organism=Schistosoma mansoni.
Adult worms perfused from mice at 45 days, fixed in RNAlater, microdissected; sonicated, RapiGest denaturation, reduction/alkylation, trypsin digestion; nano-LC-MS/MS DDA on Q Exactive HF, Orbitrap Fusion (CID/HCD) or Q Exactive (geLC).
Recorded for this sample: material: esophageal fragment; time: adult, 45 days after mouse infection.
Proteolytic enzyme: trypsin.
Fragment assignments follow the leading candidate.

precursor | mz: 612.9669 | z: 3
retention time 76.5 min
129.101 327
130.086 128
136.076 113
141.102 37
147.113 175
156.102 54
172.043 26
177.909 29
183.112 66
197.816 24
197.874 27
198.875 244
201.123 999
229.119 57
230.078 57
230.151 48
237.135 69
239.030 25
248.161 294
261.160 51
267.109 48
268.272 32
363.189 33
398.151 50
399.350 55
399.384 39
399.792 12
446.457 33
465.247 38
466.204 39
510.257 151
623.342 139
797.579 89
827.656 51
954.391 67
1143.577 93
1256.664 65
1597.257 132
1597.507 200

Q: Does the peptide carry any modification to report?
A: No.

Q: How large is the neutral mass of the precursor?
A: Using (m/z − 1.00728) × 3, the mass is 1835.879 Da.

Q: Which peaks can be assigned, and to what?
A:
- a2+, 201.12
- y1-H2O+, 129.10
- y2+, 248.16
- y1+, 147.11
- y4+, 510.26
- y5+, 623.34
- y1-NH3+, 130.09
- y9+, 1143.58
- internal VH, 237.14
- b8+, 954.39
- internal ND, 230.08
- b2+, 229.12
- internal FL, 261.16
- internal HEM, 398.15
- y2-H2O+, 230.15
- internal HE, 267.11
- internal NDVH, 466.20
- y3+, 363.19

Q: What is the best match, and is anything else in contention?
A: DLNDVHEMFLLFDTK, confident